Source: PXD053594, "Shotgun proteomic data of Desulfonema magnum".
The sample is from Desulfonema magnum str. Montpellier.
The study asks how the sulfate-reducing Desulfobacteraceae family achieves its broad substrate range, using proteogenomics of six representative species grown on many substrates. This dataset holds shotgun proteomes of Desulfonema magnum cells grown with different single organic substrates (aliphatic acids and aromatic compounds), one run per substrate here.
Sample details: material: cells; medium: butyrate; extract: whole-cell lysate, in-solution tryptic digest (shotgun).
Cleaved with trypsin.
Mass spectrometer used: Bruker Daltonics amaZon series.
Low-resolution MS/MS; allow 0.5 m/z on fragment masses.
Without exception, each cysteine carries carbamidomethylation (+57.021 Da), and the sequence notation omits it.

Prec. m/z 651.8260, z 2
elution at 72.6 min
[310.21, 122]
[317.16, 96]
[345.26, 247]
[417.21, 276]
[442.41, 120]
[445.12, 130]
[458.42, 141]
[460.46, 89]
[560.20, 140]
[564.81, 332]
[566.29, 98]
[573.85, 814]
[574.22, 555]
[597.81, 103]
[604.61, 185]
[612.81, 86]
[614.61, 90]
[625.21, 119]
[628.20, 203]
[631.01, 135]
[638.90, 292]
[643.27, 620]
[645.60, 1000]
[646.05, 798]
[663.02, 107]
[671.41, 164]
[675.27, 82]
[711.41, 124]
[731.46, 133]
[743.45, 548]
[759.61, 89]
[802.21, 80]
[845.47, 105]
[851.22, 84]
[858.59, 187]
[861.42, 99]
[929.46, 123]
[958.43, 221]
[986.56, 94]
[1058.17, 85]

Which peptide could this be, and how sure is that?
GVCGADGDIIVAR, 0.98

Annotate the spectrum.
{"317.16": "b3", "345.26": "y3", "417.21": "a5", "445.12": "b5", "458.42": "y4", "560.20": "b6", "573.85": "y11++", "643.27": "precursor-H2O++", "743.45": "y7", "845.47": "b9", "858.59": "y8", "929.46": "y9", "958.43": "b10", "986.56": "y10"}

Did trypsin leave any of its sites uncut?
None were missed.

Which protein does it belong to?
Carbon monoxide dehydrogenase (cooS, A0A975GQA3), residues 69 to 81.

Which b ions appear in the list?
b3, b5, b6, b9 and b10.

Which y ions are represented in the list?
y3, y4, y7, y8, y9, y10 and y11.